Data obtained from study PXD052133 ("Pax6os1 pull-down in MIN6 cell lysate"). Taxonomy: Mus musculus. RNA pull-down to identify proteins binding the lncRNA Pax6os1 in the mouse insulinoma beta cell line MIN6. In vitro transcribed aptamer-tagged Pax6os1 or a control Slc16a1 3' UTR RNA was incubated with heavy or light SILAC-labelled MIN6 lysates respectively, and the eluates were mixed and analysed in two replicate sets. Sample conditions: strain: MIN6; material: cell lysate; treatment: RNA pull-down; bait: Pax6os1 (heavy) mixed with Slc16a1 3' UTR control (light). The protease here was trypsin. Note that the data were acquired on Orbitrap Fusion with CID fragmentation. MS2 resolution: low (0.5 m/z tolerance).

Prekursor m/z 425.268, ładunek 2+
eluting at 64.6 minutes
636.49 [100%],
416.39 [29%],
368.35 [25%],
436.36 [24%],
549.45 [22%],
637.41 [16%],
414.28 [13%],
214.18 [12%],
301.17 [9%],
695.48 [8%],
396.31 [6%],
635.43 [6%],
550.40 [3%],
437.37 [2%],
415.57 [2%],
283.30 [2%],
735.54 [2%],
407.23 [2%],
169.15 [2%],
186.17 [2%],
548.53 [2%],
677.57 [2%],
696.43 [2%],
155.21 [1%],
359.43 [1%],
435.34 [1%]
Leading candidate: GGVSLPALK(+8.01) - 99%
Formula: C32[13C]6H68N8[15N]2O11
Calculated monoisotopic mass: 848.5211 Da
Share of listed intensity explained: 94%
Cleavages seen: 5 of 8
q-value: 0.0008
Measured neutral mass: 848.521 Da
Annotated peaks: y1 155.21, y4 436.36, y5 549.45, y6 636.49, y7 735.54, y7^2+ 368.35, b3 214.18, b4 301.17, b5 414.28, b8 695.48, b4-H2O 283.30, b5-H2O 396.31, a3 186.17, p-H2O^2+ 416.39, y4 13C 437.37, y5 13C 550.40, y6 13C 637.41, b8 13C 696.43